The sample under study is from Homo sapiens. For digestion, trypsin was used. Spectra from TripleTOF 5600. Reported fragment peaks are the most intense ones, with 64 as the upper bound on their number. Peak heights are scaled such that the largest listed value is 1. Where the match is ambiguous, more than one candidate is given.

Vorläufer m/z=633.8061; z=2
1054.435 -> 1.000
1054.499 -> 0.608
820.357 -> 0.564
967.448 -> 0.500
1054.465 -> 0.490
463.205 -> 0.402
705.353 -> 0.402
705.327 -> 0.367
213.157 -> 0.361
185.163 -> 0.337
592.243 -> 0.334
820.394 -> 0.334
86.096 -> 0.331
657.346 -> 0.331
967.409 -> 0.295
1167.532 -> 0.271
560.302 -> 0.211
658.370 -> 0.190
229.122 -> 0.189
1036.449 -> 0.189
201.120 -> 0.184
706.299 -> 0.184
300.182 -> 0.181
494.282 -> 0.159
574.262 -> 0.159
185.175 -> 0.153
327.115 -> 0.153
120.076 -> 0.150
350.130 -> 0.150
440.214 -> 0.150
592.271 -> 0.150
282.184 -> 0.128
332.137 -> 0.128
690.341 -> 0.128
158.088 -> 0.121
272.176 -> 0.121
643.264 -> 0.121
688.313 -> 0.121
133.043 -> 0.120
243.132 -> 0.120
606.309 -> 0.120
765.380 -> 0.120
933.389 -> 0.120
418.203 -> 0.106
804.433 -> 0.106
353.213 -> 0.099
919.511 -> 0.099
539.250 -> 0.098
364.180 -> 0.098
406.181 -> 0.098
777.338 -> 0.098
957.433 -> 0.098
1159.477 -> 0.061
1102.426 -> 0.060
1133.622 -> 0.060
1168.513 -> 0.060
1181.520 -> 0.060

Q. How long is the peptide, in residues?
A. 11 residues long.

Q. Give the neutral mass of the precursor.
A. Subtract 1.00728 from the m/z and multiply the result by 2: 1265.598 Da.

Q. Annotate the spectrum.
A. y4 at 463.205; y5 +E at 592.243; y6 +I at 705.327; y7 +D at 820.357; y8 +F at 967.409; y9 +S at 1054.465; y10 +L at 1167.532; b2 +VL at 213.157; y1-NH3 at 158.088; y6-NH3 at 688.313; y9-H2O at 1036.449; b3-H2O at 282.184; b6-H2O at 657.346; a2 at 185.163; internal-SFD at 350.130; imm. L/I at 86.096; imm. C(cam) at 133.043

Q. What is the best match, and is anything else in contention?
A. VLSFDIEC(+57.02)AGR, 0.99

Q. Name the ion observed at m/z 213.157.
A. The ion at m/z 213.157 is b2, corresponding to the first 2 residues (VL), charge 1+.